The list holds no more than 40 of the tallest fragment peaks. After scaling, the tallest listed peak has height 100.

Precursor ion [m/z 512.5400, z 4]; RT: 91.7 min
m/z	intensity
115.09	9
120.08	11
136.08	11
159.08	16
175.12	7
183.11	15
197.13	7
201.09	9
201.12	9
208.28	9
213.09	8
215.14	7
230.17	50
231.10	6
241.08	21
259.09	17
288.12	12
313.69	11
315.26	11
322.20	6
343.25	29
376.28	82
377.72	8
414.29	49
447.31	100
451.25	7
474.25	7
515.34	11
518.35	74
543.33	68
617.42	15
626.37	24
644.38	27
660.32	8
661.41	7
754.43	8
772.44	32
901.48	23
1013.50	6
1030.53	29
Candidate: [TMT6plex]-LAETQEEISAEVAAK[TMT6plex] (very strong)
PTMs: a TMT 6/10/11-plex tag on the N-terminus and a TMT 6/10/11-plex tag on K15
Calculated monoisotopic mass: 2046.1250 Da
Error: +2.9 ppm
Bonds covered: 11 of 14
From protein: Putative RNA-binding protein Luc7-like 2 (LUC7L2, Q9Y383)
Measured neutral mass: 2046.131 Da
Order taken from the database: I8-E11
Assigned peaks: 159.08 [internal-SA], 183.11 [internal-IS-H2O], 201.09 [internal-AE], 201.12 [internal-IS], 213.09 [internal-ET-H2O], 230.17 [cleaved tag], 231.10 [internal-ET], 241.08 [internal-EE-H2O], 259.09 [internal-EE], 288.12 [internal-SAE], 315.26 [a1], 343.25 [b1], 376.28 [y1], 414.29 [b2], 447.31 [y2], 515.34 [a3], 518.35 [y3], 543.33 [b3], 617.42 [y4], 626.37 [b4-H2O], 644.38 [b4], 754.43 [b5-H2O], 772.44 [b5], 901.48 [b6], 1013.50 [b7-NH3], 1030.53 [b7]

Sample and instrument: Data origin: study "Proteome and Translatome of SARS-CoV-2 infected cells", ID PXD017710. Species of origin: Homo sapiens. Experimental condition: run type: fraction series; material: cells; fraction: 2. Peptides were generated by digestion with trypsin. Mass spectrometer Q Exactive HF, fragmentation HCD.